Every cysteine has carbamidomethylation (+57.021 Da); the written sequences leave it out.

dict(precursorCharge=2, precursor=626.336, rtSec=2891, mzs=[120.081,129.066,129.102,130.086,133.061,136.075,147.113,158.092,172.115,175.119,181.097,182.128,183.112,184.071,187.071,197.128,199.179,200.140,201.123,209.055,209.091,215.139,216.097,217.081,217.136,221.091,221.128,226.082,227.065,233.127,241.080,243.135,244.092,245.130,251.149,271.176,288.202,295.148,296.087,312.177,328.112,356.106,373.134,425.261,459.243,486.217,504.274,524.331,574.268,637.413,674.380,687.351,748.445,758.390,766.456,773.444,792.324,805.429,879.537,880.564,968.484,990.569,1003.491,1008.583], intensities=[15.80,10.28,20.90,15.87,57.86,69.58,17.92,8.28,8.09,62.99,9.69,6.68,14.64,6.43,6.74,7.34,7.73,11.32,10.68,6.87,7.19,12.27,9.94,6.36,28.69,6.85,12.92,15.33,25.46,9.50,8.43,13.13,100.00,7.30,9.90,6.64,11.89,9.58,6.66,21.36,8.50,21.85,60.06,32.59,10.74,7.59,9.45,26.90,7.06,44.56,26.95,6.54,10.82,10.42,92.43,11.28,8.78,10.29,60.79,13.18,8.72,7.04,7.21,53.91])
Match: DQEIELVIHR [confident]
Modified residues: none; Monoisotopic mass: 1250.6619 Da; Backbone bonds with an ion: 8 of 9; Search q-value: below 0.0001; Neutral mass: 1250.657 Da
Peaks accounted for: 244.092 b2, 766.456 y6, 175.119 y1, 879.537 y7, 373.134 b3, 1008.583 y8, 637.413 y5, 425.261 y3, 524.331 y4, 227.065 b2-NH3, 356.106 b3-NH3, 312.177 y2, 226.082 b2-H2O, 243.135 internal-EI, 215.139 internal-EI-CO, 748.445 y6-H2O, 216.097 a2, 251.149 internal-IH, 295.148 y2-NH3, 158.092 y1-NH3, 486.217 b4, 990.569 y8-H2O

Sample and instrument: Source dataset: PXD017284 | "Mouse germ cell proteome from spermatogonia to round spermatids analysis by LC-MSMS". Species: Mus musculus. Experimental condition: material: male germ cells; time: round spermatids; fraction: fraction 1. Enzyme: trypsin. For these measurements the instrument was Q Exactive HF and fragmentation was done by HCD.